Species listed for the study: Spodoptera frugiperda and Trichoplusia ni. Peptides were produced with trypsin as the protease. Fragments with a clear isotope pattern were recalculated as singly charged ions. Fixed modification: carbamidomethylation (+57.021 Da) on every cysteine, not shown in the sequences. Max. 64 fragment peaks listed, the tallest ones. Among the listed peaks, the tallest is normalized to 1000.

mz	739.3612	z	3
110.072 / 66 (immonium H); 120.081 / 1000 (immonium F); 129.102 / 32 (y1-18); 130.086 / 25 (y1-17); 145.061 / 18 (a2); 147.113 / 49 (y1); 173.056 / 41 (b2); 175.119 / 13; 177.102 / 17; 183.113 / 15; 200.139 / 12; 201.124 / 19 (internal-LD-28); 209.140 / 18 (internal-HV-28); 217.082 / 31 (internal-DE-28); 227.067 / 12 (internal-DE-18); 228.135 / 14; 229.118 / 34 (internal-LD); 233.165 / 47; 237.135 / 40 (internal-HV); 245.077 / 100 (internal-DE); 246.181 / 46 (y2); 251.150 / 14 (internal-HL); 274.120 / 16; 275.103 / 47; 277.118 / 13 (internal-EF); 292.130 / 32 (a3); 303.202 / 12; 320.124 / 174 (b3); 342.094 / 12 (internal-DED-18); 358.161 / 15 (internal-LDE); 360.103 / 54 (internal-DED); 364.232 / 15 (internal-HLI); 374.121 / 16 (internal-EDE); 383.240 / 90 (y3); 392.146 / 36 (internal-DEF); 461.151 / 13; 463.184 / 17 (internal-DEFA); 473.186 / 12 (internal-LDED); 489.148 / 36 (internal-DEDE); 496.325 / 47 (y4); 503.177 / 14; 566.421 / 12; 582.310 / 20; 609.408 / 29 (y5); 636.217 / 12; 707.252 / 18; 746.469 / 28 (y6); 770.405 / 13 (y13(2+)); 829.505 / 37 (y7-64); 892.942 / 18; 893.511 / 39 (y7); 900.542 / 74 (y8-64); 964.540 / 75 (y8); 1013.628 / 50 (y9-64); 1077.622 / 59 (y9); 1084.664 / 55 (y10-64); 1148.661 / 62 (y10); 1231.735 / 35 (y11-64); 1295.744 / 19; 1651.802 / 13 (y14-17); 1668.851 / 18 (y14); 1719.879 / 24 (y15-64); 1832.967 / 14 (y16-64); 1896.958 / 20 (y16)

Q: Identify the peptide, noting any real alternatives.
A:
1. DGFLDEDEFALAM[Oxidation]HLIHVK: almost certain

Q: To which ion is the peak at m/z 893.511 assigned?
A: The peak at m/z 893.511 belongs to y7, i.e. the last 7 residues (MHLIHVK), charge 1+.

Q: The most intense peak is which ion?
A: m/z 120.081 corresponds to immonium F, i.e. the immonium ion of phenylalanine.

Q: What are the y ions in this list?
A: y1, y2, y3, y4, y5, y6, y7, y8, y9, y10, y13, y14 and y16.

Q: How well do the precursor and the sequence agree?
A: The m/z should be 739.3613 in theory, so the error is -0.1 ppm.